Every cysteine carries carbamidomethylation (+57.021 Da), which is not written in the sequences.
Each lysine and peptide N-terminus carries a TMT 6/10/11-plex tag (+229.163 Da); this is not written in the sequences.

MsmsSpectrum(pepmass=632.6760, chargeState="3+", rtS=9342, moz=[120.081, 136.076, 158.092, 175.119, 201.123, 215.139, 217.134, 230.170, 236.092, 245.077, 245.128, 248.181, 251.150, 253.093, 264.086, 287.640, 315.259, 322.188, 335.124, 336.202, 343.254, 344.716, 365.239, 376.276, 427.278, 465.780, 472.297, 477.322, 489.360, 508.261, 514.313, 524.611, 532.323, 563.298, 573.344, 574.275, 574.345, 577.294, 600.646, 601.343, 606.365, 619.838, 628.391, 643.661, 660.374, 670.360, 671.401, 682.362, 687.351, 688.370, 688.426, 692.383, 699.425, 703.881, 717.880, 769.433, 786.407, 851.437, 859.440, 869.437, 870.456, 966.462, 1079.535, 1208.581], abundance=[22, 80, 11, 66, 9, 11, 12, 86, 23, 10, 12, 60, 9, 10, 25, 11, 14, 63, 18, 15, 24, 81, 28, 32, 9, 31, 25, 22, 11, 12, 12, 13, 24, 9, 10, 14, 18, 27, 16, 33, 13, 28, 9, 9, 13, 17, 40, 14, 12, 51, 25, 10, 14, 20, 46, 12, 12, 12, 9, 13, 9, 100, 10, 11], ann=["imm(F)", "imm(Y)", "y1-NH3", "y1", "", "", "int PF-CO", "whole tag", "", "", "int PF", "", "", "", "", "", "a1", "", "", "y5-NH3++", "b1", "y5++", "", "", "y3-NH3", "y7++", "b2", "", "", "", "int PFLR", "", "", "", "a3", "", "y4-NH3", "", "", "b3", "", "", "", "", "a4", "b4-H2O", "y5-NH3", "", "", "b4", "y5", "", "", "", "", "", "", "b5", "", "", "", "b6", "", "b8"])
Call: LEESYDLEPFLRR (0.99)
Modified residues: only the fixed ones; Calculated monoisotopic mass: 1894.9992 Da; Cleavages seen: 8 of 12; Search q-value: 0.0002; Species: Homo sapiens; Neutral mass: 1895.006 Da; Order not fixed by the main ion series: L7-E8, P9-R12

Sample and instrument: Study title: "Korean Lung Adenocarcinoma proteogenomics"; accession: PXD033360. Origin (species): Homo sapiens. Conditions of this sample: material: lung tissue; clinical group: never-smoker lung adenocarcinoma without EGFR or ALK alteration; extract: tryptic peptides, high-pH reversed-phase fraction, global proteome; fraction: 10. Enzyme: trypsin. The spectra come from Q Exactive, and fragmentation was by HCD.